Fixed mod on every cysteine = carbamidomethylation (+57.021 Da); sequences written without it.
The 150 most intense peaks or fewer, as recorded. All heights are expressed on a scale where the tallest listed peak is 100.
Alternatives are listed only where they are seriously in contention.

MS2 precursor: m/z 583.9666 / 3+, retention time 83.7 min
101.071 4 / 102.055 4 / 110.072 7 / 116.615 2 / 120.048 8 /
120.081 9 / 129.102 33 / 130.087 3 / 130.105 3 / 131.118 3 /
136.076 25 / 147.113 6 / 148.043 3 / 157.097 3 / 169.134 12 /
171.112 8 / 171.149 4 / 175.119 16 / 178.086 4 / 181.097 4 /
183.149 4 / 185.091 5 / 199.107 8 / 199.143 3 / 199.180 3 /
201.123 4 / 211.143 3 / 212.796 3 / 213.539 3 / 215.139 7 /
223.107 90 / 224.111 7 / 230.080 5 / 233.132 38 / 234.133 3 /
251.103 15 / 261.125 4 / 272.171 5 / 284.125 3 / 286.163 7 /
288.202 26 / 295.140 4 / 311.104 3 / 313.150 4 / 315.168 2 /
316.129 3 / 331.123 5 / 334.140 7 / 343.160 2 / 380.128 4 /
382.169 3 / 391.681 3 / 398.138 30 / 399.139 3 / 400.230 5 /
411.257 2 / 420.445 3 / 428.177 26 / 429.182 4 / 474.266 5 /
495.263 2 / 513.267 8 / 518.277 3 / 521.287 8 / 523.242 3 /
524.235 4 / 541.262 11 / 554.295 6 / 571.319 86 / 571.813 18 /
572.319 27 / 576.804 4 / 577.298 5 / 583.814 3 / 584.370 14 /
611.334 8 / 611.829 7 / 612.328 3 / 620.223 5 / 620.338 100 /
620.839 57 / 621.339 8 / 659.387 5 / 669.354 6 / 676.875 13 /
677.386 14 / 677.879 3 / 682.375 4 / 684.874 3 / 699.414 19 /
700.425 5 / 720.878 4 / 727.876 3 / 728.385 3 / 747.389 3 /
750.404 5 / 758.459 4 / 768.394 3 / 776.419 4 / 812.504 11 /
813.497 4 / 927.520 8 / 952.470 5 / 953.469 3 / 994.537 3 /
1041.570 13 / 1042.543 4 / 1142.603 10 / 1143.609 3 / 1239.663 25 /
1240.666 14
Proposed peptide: SYM[Oxidation]IPTNDLKPGELR
Confidence: 0.99
Chemical formula: C76H124N20O25S | Calculated mass: 1748.8767 Da | Bond coverage: 12 of 14 | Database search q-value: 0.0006 | Neutral mass: 1748.878 Da | Termini: one end was not made by the enzyme
Identified fragments: [(175.119, "y1"), (288.202, "y2"), (474.266, "y4"), (571.319, "y5"), (286.163, "y5²⁺"), (699.414, "y6"), (812.504, "y7"), (927.520, "y8"), (1041.570, "y9"), (521.287, "y9²⁺"), (1142.603, "y10"), (571.813, "y10²⁺"), (1239.663, "y11"), (620.338, "y11²⁺"), (676.875, "y12²⁺"), (750.404, "y13²⁺"), (251.103, "b2"), (398.138, "b3"), (554.295, "y5-NH3"), (611.334, "y11-H2O²⁺"), (334.140, "b3-CH4SO"), (380.128, "b3-H2O"), (223.107, "a2"), (171.112, "internal PT-CO"), (181.097, "internal PT-H2O"), (183.149, "internal IP-CO"), (199.107, "internal PT"), (211.143, "internal IP"), (233.132, "internal M[Oxidation]I-CO"), (261.125, "internal M[Oxidation]I"), (284.125, "internal PGE"), (295.140, "internal PTN-H2O"), (311.104, "internal YM[Oxidation]"), (313.150, "internal PTN"), (331.123, "internal TND"), (343.160, "internal NDL"), (428.177, "internal PTND"), (541.262, "internal PTNDL"), (669.354, "internal PTNDLK"), (102.055, "Imm-E"), (136.076, "Imm-Y"), (224.111, "a2+i"), (234.133, "internal M[Oxidation]I-CO+i"), (399.139, "b3+i"), (429.182, "internal PTND+i"), (572.319, "y5+i"), (620.839, "y11²⁺+i"), (621.339, "y11²⁺+2i"), (1143.609, "y10+i"), (1240.666, "y11+i")]

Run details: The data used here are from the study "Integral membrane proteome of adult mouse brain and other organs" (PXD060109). The sample was taken from Mus musculus. Enzyme used for proteolysis: trypsin.